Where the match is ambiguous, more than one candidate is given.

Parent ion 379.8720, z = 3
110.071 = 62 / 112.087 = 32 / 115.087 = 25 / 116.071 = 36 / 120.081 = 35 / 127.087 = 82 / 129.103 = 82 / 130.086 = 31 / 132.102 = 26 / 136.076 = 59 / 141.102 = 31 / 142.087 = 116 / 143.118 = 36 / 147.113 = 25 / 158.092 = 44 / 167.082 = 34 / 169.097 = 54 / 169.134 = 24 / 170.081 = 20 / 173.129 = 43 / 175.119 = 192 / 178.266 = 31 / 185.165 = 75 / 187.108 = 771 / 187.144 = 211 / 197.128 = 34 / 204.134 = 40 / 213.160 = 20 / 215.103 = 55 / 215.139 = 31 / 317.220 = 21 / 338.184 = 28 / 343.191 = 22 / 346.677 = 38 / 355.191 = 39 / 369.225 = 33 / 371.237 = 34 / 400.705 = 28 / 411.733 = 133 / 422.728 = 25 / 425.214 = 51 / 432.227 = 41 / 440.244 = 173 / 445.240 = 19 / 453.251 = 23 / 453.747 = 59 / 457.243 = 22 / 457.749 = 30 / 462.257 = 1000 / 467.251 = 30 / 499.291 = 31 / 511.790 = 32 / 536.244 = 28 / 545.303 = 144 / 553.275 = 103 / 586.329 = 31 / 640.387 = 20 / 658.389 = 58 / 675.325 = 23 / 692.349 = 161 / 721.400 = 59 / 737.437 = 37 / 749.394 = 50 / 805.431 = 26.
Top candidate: DVTIRQSYR (0.99)
Modified residues: none
Precursor error: +0.3 ppm
Bond coverage: 8 of 8
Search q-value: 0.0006
Species: Homo sapiens
Stretches of unproven order: none
Peak labels: y7^2 = 462.257; a2 = 187.108; int(TI-28) = 187.144; y1 = 175.119; y5-17 = 692.349; y6^2 = 411.733; y4 = 553.275; y7-17^2 = 453.747; Imm-Y = 136.076; b2 = 215.103; y3 = 425.214; y1-17 = 158.092; y5^2 = 355.191; y5-17^2 = 346.677; int(TI-18) = 197.128; y8^2 = 511.790; Imm-R-17 = 112.087; int(TI) = 215.139; y4-17 = 536.244; y2 = 338.184; y6-17 = 805.431; y7-18^2 = 453.251

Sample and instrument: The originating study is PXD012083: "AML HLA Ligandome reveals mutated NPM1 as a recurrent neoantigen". Taxonomy: Homo sapiens. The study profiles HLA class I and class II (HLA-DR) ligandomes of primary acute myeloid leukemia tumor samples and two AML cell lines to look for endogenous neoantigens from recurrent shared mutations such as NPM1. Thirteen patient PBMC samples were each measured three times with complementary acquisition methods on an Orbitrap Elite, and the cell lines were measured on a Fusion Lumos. Sample conditions: clinical group: acute myeloid leukemia; extract: HLA-bound peptides (immunoprecipitation). Digestion: none; peptides measured without protease treatment. Precursor fragmentation: HCD.